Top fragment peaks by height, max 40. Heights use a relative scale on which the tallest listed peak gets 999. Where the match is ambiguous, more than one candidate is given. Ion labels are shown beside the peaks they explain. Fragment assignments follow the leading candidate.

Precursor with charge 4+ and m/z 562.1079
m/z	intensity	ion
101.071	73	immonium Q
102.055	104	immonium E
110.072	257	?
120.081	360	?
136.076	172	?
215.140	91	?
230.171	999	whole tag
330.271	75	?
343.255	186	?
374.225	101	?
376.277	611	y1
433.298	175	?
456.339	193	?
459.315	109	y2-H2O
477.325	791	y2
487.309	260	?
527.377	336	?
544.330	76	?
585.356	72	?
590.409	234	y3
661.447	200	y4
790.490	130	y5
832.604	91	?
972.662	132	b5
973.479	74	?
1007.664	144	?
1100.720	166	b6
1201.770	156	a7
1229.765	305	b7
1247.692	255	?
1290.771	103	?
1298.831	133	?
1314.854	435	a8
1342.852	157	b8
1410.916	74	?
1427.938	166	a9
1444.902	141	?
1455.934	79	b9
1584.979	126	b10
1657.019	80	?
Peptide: SGLK[TMT6plex]K[TMT6plex]QELLEALTK[TMT6plex]
Estimated confidence: 99%
PTMs: a TMT 6/10/11-plex tag on K4, a TMT 6/10/11-plex tag on K5 and a TMT 6/10/11-plex tag on K14
Chemical formula: C93[13C]12H184N21[15N]3O28
Monoisotopic mass: 2244.4026 Da
Precursor mass error: -0.0 ppm
Share of listed intensity explained: 59%
Cleavages seen: 9 of 13
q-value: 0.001
Protein match: X-ray repair cross-complementing protein 6 (XRCC6, P12956)
Position in protein: 592-605
Protein's organism: Homo sapiens
Stretches of unproven order: S1-K5

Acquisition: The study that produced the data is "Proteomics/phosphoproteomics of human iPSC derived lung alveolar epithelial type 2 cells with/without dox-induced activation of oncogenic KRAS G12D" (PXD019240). Organism(s): Homo sapiens. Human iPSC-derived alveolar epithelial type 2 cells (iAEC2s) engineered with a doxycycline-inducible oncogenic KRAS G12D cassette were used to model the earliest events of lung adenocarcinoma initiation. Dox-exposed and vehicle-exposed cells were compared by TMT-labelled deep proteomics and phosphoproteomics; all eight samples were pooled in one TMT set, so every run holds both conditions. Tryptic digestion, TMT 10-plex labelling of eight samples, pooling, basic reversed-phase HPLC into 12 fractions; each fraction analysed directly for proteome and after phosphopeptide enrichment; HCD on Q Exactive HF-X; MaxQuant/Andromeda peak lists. Cleavage enzyme: trypsin. The spectra were recorded on Q Exactive HF-X. Peaks come from MaxQuant's processed lists, in which most multiply charged fragments are given as 1+.